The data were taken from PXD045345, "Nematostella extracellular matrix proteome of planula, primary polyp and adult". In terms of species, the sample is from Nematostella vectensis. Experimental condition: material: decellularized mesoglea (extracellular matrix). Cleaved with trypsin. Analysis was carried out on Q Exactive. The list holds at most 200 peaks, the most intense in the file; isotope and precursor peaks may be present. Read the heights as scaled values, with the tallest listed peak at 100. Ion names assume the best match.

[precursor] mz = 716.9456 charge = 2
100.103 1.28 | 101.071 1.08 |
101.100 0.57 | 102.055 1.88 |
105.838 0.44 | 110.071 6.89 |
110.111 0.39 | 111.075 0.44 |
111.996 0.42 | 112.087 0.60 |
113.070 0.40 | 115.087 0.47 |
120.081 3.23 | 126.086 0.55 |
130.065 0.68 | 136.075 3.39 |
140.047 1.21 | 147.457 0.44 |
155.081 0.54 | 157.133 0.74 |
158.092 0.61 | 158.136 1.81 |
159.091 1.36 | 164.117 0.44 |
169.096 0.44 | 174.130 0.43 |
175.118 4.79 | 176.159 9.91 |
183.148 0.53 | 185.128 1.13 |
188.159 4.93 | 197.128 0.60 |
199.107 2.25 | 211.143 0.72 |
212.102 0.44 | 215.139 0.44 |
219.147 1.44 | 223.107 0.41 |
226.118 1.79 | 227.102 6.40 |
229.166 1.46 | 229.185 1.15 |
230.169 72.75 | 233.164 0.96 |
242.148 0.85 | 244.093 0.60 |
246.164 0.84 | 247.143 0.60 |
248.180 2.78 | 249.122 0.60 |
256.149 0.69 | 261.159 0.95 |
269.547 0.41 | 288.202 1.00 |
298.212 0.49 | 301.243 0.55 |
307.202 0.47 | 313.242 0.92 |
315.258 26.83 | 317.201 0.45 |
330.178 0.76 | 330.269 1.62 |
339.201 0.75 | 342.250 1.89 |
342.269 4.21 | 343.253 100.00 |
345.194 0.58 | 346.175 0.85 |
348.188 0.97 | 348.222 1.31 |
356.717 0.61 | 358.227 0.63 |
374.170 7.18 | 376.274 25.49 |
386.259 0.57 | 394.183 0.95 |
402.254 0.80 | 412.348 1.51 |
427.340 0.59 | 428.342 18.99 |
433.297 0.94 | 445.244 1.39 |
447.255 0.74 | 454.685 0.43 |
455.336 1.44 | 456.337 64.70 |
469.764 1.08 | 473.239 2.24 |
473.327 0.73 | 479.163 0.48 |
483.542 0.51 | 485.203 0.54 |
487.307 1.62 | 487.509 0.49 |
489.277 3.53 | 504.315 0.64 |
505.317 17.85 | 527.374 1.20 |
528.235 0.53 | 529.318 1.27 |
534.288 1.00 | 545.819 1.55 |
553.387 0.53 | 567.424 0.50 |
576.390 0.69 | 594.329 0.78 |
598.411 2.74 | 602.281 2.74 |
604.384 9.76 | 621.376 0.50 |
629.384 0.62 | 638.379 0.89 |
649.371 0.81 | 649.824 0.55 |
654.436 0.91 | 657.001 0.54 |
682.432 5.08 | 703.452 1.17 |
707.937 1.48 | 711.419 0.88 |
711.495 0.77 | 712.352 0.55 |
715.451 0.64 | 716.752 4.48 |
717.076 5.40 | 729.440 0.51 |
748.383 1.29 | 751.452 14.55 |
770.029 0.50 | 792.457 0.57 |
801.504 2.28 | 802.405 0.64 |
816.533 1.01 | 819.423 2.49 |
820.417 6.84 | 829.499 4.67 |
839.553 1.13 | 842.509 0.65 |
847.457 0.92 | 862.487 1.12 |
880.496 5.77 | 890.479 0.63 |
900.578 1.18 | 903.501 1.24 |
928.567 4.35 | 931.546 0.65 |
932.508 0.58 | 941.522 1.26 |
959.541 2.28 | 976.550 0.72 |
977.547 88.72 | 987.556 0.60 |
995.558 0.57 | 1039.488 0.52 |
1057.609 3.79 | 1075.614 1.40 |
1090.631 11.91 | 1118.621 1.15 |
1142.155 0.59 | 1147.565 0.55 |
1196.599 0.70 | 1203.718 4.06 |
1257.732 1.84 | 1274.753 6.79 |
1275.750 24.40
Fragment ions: 376.27 -> y1 +K[TMT6plex] | 505.32 -> y2 +E | 604.38 -> y3 +V | 751.45 -> y4 +F | 880.50 -> y5 +E | 977.55 -> y6 +P | 489.28 -> y6++ | 1090.63 -> y7 +I | 545.82 -> y7++ | 343.25 -> b1 +[TMT6plex]-L | 456.34 -> b2 +I | 553.39 -> b3 +P | 682.43 -> b4 +E | 829.50 -> b5 +F | 928.57 -> b6 +V | 1057.61 -> b7 +E | 487.31 -> y2-H2O | 862.49 -> y5-H2O | 959.54 -> y6-H2O | 315.26 -> a1 | 428.34 -> a2 | 654.44 -> a4 | 801.50 -> a5 | 900.58 -> a6 | 707.94 -> precursor-H2O++ | 183.15 -> internal-IP-CO | 199.11 -> internal-PE-CO | 211.14 -> internal-IP | 219.15 -> internal-FV-CO | 227.10 -> internal-PE | 247.14 -> internal-FV | 374.17 -> internal-PEF | 473.24 -> internal-PEFV | 602.28 -> internal-PEFVE | 102.06 -> imm(E) | 120.08 -> imm(F) | 230.17 -> tag ion
Sequence: [TMT6plex]-LIPEFVEK[TMT6plex]
Confidence: 0.99
Modifications: a TMT 6/10/11-plex tag on the N-terminus and a TMT 6/10/11-plex tag on K8 | Backbone bonds with an ion: 7 of 7 | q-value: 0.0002 | Observed mass: 1431.877 Da | Residues the ladder does not order: none